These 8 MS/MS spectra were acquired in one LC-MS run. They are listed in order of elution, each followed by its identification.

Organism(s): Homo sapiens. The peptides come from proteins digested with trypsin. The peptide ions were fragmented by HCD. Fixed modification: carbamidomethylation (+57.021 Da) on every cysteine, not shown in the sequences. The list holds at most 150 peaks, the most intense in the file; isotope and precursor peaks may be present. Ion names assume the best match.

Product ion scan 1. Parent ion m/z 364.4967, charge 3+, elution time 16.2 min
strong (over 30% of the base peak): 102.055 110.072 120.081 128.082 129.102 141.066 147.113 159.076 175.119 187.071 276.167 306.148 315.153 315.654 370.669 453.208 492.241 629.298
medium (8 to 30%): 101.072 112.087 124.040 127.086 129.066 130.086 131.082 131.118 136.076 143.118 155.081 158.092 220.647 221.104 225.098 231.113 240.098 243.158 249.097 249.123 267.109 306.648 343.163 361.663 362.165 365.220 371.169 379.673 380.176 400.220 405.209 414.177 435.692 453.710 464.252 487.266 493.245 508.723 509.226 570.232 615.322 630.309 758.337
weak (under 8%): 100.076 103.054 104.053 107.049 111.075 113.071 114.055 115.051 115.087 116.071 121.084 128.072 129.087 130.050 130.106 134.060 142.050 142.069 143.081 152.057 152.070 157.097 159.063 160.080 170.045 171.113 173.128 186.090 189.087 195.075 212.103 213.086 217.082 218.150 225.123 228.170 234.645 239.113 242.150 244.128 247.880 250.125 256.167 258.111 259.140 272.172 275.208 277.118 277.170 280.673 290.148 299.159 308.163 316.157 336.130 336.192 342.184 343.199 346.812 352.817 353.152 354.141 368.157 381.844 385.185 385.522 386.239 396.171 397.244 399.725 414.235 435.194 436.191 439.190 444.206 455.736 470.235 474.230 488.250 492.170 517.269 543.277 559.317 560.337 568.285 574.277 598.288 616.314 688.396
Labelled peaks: 175.12 = y1, 276.17 = y2, 405.21 = y3, 492.24 = y4, 629.30 = y5, 315.15 = y5^2, 758.34 = y6, 379.67 = y6^2, 453.21 = y7^2, 187.07 = b2, 158.09 = y1-NH3, 259.14 = y2-NH3, 474.23 = y4-H2O, 370.67 = y6-H2O^2, 444.21 = y7-H2O^2, 508.72 = y8-H2O^2, 159.08 = a2, 306.15 = a3, 189.09 = internal SE-CO, 217.08 = internal SE, 225.10 = internal HS, 239.11 = internal EH-CO, 249.10 = internal EH-H2O, 249.12 = internal EF-CO, 267.11 = internal EH, 277.12 = internal EF, 336.13 = internal EHS-H2O, 354.14 = internal EHS, 414.18 = internal FEH, 102.06 = immonium E, 110.07 = immonium H, 112.09 = immonium R-NH3, 120.08 = immonium F, 111.08 = immonium H iso1, 121.08 = immonium F iso1, 160.08 = a2 iso1, 250.13 = internal EF-CO iso1, 277.17 = y2 iso1, 315.65 = y5^2 iso1, 316.16 = y5^2 iso2, 371.17 = y6-H2O^2 iso1, 380.18 = y6^2 iso1, 453.71 = y7^2 iso1, 493.25 = y4 iso1
Sequence: GEFEHSETR
ID confidence: 99%
Other contenders: none

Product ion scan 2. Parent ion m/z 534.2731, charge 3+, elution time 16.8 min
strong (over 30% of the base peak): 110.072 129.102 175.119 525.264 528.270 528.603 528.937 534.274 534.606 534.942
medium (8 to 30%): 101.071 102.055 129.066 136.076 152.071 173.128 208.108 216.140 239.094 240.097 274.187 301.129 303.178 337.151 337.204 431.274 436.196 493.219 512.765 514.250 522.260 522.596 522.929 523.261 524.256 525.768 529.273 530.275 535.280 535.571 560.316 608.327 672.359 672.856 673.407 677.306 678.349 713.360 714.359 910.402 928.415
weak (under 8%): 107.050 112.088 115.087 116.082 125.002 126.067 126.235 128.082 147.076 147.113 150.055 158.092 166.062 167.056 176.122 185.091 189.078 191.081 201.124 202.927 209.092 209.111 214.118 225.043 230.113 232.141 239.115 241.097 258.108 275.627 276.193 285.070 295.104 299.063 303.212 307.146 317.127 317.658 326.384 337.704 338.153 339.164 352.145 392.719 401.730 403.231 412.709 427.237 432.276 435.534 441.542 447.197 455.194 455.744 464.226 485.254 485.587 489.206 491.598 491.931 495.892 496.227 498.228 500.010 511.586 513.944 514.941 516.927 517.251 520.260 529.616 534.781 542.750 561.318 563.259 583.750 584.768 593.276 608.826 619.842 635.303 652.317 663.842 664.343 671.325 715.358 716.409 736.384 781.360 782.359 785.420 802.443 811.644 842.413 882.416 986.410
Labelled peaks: 175.12 = y1, 303.18 = y2, 431.27 = y3, 216.14 = y3^2, 560.32 = y4, 673.41 = y5, 337.20 = y5^2, 802.44 = y6, 608.33 = y9^2, 672.36 = y10^2, 736.38 = y11^2, 258.11 = b2, 928.42 = b7, 158.09 = y1-NH3, 785.42 = y6-NH3, 392.72 = y6-H2O^2, 663.84 = y10-NH3^2, 240.10 = b2-H2O, 524.26 = b4-H2O, 652.32 = b5-H2O, 781.36 = b6-H2O, 910.40 = b7-H2O, 102.06 = a1, 230.11 = a2, 528.27 = precursor-H2O^3, 534.27 = precursor^3, 101.07 = immonium Q, 112.09 = immonium R-NH3, 176.12 = y1 iso1, 337.70 = y5^2 iso1, 432.28 = y3 iso1, 528.60 = precursor-H2O^3 iso1, 528.94 = precursor-H2O^3 iso2, 529.27 = precursor-H2O^3 iso3, 534.61 = precursor^3 iso1, 534.94 = precursor^3 iso2, 535.28 = precursor^3 iso3, 561.32 = y4 iso1, 608.83 = y9^2 iso1, 664.34 = y10-NH3^2 iso1, 672.86 = y10^2 iso1, 782.36 = b6-H2O iso1
Sequence: EQQRQEELEKQR
ID confidence: 99%
Other contenders: none

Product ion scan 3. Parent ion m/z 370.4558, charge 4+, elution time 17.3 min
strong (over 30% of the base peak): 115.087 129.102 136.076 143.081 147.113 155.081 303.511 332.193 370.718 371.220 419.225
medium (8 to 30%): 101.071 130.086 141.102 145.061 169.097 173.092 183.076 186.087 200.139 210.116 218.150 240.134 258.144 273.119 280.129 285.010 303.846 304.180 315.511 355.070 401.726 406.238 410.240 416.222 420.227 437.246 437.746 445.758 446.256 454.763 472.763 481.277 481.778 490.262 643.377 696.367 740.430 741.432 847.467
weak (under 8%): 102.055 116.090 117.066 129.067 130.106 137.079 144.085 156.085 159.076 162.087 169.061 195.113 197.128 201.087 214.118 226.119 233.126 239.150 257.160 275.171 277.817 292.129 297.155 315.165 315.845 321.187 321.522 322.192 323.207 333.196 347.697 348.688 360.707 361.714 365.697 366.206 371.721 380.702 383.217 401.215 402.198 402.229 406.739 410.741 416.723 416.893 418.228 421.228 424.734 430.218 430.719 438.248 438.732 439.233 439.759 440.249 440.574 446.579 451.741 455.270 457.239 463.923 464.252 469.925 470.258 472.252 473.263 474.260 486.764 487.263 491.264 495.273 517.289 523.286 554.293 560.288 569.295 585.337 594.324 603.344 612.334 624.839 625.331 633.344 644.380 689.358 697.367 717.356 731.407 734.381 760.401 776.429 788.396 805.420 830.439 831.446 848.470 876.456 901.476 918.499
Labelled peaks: 147.11 = y1, 275.17 = y2, 332.19 = y3, 419.23 = y4, 210.12 = y4^2, 490.26 = y5, 603.34 = y6, 731.41 = y7, 366.21 = y7^2, 569.30 = y10^2, 633.34 = y11^2, 469.93 = y13^3, 143.08 = b2, 214.12 = b3, 457.24 = b5, 585.34 = b6, 876.46 = b8, 438.73 = b8^2, 495.27 = b9^2, 129.10 = y1-H2O, 130.09 = y1-NH3, 257.16 = y2-H2O, 258.14 = y2-NH3, 315.17 = y3-NH3, 401.22 = y4-H2O, 402.20 = y4-NH3, 472.25 = y5-H2O, 560.29 = y10-H2O^2, 624.84 = y11-NH3^2, 365.70 = b7-H2O^2, 430.22 = b8-NH3^2, 486.76 = b9-NH3^2, 115.09 = a2, 117.07 = internal SG-CO, 145.06 = internal SG, 159.08 = internal AS, 186.09 = internal GQ, 200.14 = internal AK, 273.12 = internal SGQ, 292.13 = internal YQ, 101.07 = immonium Q, 136.08 = immonium Y, 116.09 = a2 iso1, 130.11 = y1-H2O iso1, 137.08 = immonium Y iso1, 144.09 = b2 iso1, 333.20 = y3 iso1, 420.23 = y4 iso1, 421.23 = y4 iso2, 430.72 = b8-NH3^2 iso1, 439.23 = b8^2 iso1, 470.26 = y13^3 iso1, 487.26 = b9-NH3^2 iso1, 491.26 = y5 iso1
Sequence: AAAKDKYQLASGQK
ID confidence: 99%
Other contenders: none

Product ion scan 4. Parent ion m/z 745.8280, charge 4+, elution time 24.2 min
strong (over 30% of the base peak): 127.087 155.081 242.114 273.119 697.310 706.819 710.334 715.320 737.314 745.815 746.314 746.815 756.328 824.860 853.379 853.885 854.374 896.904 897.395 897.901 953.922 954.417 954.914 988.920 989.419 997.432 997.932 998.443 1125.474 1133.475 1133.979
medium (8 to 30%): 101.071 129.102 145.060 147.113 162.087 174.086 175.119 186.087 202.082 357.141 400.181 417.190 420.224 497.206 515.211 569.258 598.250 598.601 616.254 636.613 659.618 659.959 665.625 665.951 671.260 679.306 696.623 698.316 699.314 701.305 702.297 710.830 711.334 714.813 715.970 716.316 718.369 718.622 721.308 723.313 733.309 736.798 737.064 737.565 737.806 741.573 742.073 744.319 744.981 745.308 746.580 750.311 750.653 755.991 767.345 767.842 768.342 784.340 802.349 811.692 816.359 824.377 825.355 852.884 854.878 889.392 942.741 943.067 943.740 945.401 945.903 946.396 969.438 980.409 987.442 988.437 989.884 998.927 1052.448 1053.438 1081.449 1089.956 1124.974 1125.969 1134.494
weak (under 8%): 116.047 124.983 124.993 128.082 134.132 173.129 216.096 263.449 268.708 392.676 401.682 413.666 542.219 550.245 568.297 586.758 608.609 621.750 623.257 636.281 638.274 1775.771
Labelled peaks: 147.11 = y1, 420.22 = y3, 710.33 = y12^2, 767.84 = y13^2, 824.86 = y14^2, 550.25 = y14^3, 853.38 = y15^2, 569.26 = y15^3, 896.90 = y16^2, 953.92 = y17^2, 636.28 = y17^3, 997.43 = y18^2, 1089.96 = y20^2, 1133.48 = y21^2, 755.99 = y21^3, 942.74 = y27^3, 155.08 = b2, 242.11 = b3, 400.18 = b5, 515.21 = b6, 616.25 = b7, 715.32 = b8, 802.35 = b9, 987.44 = b11, 945.40 = b28^3, 129.10 = y1-H2O, 816.36 = y14-NH3^2, 1775.77 = y16-NH3, 988.92 = y18-NH3^2, 1052.45 = y19-H2O^2, 1081.45 = y20-NH3^2, 1124.97 = y21-NH3^2, 497.21 = b6-H2O, 598.25 = b7-H2O, 697.31 = b8-H2O, 784.34 = b9-H2O, 969.44 = b11-H2O, 127.09 = a2, 741.57 = precursor-NH3^4, 145.06 = internal SG, 174.09 = internal SN-CO, 186.09 = internal GQ, 202.08 = internal SN, 216.10 = internal QS, 273.12 = internal SGQ, 101.07 = immonium Q, 636.61 = y17^3 iso1, 698.32 = b8-H2O iso1, 710.83 = y12^2 iso1, 711.33 = y12^2 iso2, 768.34 = y13^2 iso1, 825.36 = y14^2 iso1, 853.89 = y15^2 iso1, 943.07 = y27^3 iso1, 954.42 = y17^2 iso1, 954.91 = y17^2 iso2, 988.44 = b11 iso1, 989.42 = y18-NH3^2 iso1, 997.93 = y18^2 iso1, 1125.47 = y21-NH3^2 iso1, 1125.97 = y21-NH3^2 iso2, 1133.98 = y21^2 iso1
Sequence: GPSGTDTVSGQSNSGNN[Deamidated]GNNGKEREDSWK
ID confidence: 95%
Other contenders: none

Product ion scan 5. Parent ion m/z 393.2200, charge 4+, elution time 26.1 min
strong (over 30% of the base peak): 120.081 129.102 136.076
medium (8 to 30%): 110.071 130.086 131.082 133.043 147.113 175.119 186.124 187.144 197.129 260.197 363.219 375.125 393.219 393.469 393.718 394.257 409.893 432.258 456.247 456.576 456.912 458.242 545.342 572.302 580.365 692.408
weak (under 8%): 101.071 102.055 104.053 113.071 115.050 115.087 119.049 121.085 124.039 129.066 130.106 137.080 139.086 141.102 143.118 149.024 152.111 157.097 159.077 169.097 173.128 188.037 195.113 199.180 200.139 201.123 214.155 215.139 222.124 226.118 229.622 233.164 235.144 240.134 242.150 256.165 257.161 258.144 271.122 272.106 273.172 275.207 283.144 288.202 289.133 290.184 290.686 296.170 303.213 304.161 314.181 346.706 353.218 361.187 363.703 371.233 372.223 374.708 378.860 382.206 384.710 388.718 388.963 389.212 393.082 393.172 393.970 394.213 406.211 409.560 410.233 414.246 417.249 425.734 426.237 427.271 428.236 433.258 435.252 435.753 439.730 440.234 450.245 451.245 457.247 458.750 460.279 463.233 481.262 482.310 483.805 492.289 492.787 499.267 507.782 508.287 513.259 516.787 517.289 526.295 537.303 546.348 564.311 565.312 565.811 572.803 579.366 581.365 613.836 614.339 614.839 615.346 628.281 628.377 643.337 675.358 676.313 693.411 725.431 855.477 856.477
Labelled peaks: 147.11 = y1, 303.21 = y2, 152.11 = y2^2, 432.26 = y3, 545.34 = y4, 273.17 = y4^2, 692.41 = y5, 346.71 = y5^2, 855.48 = y6, 428.24 = y6^2, 492.29 = y7^2, 572.30 = y8^2, 186.12 = b2, 314.18 = b3, 427.27 = b4, 439.73 = b7^2, 513.26 = b8^2, 129.10 = y1-H2O, 130.09 = y1-NH3, 414.25 = y3-H2O, 169.10 = b2-NH3, 296.17 = b3-H2O, 410.23 = b4-NH3, 388.72 = precursor-H2O^4, 388.96 = precursor-NH3^4, 393.22 = precursor^4, 101.07 = immonium Q, 102.06 = immonium E, 120.08 = immonium F, 133.04 = immonium C(cam), 136.08 = immonium Y, 121.09 = immonium F iso1, 130.11 = y1-H2O iso1, 137.08 = immonium Y iso1, 389.21 = precursor-NH3^4 iso1, 393.47 = precursor^4 iso1, 393.72 = precursor^4 iso2, 393.97 = precursor^4 iso3, 433.26 = y3 iso1, 440.23 = b7^2 iso1, 492.79 = y7^2 iso1, 546.35 = y4 iso1, 572.80 = y8^2 iso1, 693.41 = y5 iso1, 856.48 = y6 iso1
Sequence: GKQICKYFLERK
ID confidence: 99%
Other contenders: none

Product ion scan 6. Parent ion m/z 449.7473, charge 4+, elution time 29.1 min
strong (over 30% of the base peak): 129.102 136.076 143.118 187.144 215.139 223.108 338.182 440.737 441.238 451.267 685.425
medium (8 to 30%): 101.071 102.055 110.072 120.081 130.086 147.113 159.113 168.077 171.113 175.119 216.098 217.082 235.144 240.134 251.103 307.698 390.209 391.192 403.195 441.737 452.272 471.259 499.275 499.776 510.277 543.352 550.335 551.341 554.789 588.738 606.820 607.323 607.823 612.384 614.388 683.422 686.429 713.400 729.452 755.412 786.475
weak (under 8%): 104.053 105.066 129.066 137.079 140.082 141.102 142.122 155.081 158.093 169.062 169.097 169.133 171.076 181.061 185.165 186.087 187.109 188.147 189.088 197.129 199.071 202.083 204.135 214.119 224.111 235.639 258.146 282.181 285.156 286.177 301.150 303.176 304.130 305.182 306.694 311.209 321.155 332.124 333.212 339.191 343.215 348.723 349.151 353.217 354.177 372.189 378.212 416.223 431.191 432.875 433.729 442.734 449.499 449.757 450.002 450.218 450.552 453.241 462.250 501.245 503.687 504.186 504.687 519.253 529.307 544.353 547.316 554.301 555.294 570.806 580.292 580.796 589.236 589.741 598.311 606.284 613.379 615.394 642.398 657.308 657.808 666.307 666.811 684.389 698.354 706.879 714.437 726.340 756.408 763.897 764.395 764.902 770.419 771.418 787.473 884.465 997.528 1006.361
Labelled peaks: 147.11 = y1, 305.18 = y3, 547.32 = y5, 684.39 = y6, 755.41 = y7, 378.21 = y7^2, 884.47 = y8, 442.73 = y8^2, 997.53 = y9, 499.28 = y9^2, 606.82 = y11^2, 706.88 = y13^2, 763.90 = y14^2, 171.11 = b2, 471.26 = b5, 129.10 = y1-H2O, 130.09 = y1-NH3, 529.31 = y5-H2O, 433.73 = y8-H2O^2, 554.30 = y10-H2O^2, 554.79 = y10-NH3^2, 598.31 = y11-NH3^2, 698.35 = y13-NH3^2, 453.24 = b5-H2O, 143.12 = a2, 101.07 = immonium Q, 102.06 = immonium E, 110.07 = immonium H, 499.78 = y9^2 iso1, 555.29 = y10-NH3^2 iso1, 607.32 = y11^2 iso1, 607.82 = y11^2 iso2, 756.41 = y7 iso1, 764.40 = y14^2 iso1, 764.90 = y14^2 iso2
Sequence: VAVNSLSQLEAHNKGTK
ID confidence: 99%
Other contenders: none

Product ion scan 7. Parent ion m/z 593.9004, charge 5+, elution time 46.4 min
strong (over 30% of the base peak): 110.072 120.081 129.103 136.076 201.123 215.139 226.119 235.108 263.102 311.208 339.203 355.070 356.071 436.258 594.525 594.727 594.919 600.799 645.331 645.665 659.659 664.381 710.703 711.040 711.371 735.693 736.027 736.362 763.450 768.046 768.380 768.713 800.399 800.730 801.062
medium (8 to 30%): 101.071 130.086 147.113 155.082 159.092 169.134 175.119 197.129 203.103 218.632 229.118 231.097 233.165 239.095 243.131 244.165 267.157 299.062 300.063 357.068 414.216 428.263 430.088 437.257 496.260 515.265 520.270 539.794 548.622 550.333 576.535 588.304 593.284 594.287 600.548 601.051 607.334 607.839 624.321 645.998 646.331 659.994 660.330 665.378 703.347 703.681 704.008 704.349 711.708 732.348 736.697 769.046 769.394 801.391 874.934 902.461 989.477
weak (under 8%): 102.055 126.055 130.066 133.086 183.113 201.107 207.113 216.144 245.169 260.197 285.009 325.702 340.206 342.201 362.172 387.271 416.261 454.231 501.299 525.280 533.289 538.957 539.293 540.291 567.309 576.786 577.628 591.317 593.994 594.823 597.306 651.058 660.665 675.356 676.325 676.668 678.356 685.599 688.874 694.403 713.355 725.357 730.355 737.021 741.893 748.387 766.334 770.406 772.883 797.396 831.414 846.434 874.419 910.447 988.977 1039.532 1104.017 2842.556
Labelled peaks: 175.12 = y1, 416.26 = y3, 902.46 = y8, 1039.53 = y9, 520.27 = y9^2, 988.98 = y18^2, 659.66 = y18^3, 703.35 = y19^3, 735.69 = y20^3, 768.05 = y21^3, 800.40 = y22^3, 229.12 = b2, 454.23 = b5, 567.31 = b6, 678.36 = b14^2, 576.79 = y10-H2O^2, 676.33 = y12-H2O^2, 797.40 = y14-NH3^2, 201.12 = a2, 226.12 = internal PGA, 339.20 = internal LPGA, 436.26 = internal PGAIP, 101.07 = immonium Q, 102.06 = immonium E, 110.07 = immonium H, 340.21 = internal LPGA iso1, 437.26 = internal PGAIP iso1, 659.99 = y18^3 iso1, 660.33 = y18^3 iso2, 660.67 = y18^3 iso3, 703.68 = y19^3 iso1, 736.03 = y20^3 iso1, 736.36 = y20^3 iso2, 736.70 = y20^3 iso3, 768.38 = y21^3 iso1, 768.71 = y21^3 iso2, 769.05 = y21^3 iso3, 800.73 = y22^3 iso1, 801.06 = y22^3 iso2, 801.39 = y22^3 iso3, 989.48 = y18^2 iso1
Sequence: DLPGAIPPPMSAAHQLQAMHAQSAELQR
ID confidence: 90%
Other contenders: none

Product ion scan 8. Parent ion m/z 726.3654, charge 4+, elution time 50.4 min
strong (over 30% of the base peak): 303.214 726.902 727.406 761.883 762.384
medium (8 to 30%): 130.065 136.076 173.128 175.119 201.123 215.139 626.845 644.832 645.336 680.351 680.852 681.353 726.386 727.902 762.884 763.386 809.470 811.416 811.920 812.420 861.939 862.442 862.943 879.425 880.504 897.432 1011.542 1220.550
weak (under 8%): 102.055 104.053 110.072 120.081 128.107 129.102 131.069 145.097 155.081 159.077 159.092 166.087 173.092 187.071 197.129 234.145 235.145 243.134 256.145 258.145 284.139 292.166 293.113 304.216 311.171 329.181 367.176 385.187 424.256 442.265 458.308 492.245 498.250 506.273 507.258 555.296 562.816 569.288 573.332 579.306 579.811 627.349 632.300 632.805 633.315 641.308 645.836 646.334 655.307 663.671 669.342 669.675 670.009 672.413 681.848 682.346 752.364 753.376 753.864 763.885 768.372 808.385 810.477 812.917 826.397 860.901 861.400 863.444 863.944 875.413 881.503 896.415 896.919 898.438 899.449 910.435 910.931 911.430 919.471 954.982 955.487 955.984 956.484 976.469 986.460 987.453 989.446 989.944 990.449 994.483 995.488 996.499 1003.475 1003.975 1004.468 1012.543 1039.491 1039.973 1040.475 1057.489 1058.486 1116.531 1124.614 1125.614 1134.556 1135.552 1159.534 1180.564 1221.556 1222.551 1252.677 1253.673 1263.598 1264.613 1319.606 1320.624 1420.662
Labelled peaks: 175.12 = y1, 303.21 = y2, 579.31 = y9^2, 644.83 = y10^2, 680.35 = y11^2, 761.88 = y12^2, 811.42 = y13^2, 861.94 = y14^2, 954.98 = y15^2, 669.34 = y16^3, 243.13 = b2, 826.40 = b6, 897.43 = b7, 994.48 = b8, 1180.56 = b9, 641.31 = b10^2, 1116.53 = b18^2, 753.38 = y12-NH3^2, 808.39 = b6-H2O, 879.43 = b7-H2O, 976.47 = b8-H2O, 1263.60 = b10-H2O, 632.30 = b10-H2O^2, 1058.49 = b17-NH3^2, 102.06 = a1, 215.14 = a2, 173.13 = internal TV-CO, 201.12 = internal TV, 256.15 = internal PW-CO, 284.14 = internal PW, 292.17 = internal YK, 293.11 = internal YE, 367.18 = internal PWT-H2O, 385.19 = internal PWT, 492.25 = internal KYEA, 104.05 = immonium M, 136.08 = immonium Y, 159.09 = immonium W, 304.22 = y2 iso1, 579.81 = y9^2 iso1, 632.81 = b10-H2O^2 iso1, 645.34 = y10^2 iso1, 645.84 = y10^2 iso2, 646.33 = y10^2 iso3, 669.68 = y16^3 iso1, 670.01 = y16^3 iso2, 680.85 = y11^2 iso1, 681.35 = y11^2 iso2, 762.38 = y12^2 iso1, 762.88 = y12^2 iso2, 763.39 = y12^2 iso3, 811.92 = y13^2 iso1, 812.42 = y13^2 iso2, 812.92 = y13^2 iso3, 862.44 = y14^2 iso1, 862.94 = y14^2 iso2, 863.44 = y14^2 iso3, 898.44 = b7 iso1, 899.45 = b7 iso2, 955.49 = y15^2 iso1, 955.98 = y15^2 iso2, 956.48 = y15^2 iso3
Sequence: EIYKYEAPWTVYAMNWSVRPDKR
ID confidence: 99%
Other contenders: none